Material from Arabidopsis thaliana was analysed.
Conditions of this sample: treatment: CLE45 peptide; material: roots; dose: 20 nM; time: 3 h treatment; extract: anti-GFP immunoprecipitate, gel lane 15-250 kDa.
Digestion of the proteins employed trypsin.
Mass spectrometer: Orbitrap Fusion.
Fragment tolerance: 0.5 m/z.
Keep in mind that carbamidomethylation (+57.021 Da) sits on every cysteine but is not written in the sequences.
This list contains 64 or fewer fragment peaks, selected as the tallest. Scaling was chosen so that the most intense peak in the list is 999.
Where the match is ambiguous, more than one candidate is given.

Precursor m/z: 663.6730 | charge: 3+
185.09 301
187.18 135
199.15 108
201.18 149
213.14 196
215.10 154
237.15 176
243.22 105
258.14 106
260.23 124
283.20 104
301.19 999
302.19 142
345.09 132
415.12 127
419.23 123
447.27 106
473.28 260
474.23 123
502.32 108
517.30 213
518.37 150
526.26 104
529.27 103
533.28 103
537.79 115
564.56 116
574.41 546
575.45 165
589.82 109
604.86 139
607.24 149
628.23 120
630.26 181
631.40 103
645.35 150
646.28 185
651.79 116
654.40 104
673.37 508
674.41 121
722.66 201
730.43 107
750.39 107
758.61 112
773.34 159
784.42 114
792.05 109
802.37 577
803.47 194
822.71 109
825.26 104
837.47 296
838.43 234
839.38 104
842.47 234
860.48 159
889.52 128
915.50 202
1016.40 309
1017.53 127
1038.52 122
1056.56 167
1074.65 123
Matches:
  IVDTSEQSLTIEVTGDPGK [0.99]
Calculated monoisotopic mass: 1987.9950 Da
Intensity explained: 49%
Bond coverage: 11 of 18
Measured neutral mass: 1987.997 Da
Order not fixed by the main ion series: I1-V2, D3-E6, G15-D16, P17-K19
Peaks accounted for:
| m/z | ion |
|---|---|
| 301.19 | y3 |
| 802.37 | y8 |
| 574.41 | y6 |
| 673.37 | y7 |
| 1016.40 | y10 |
| 185.09 | a2 |
| 473.28 | y5 |
| 915.50 | y9 |
| 213.14 | b2 |
| 803.47 | y8 13C |
| 237.15 | y5(2+) |
| 1056.56 | b10-18 |
| 575.45 | y6 13C |
| 860.48 | b8 |
| 773.34 | b7 |
| 645.35 | b6 |
| 1017.53 | y10 13C |
| 674.41 | y7 13C |
| 537.79 | b10(2+) |
| 784.42 | y8-18 |
| 283.20 | y3-18 |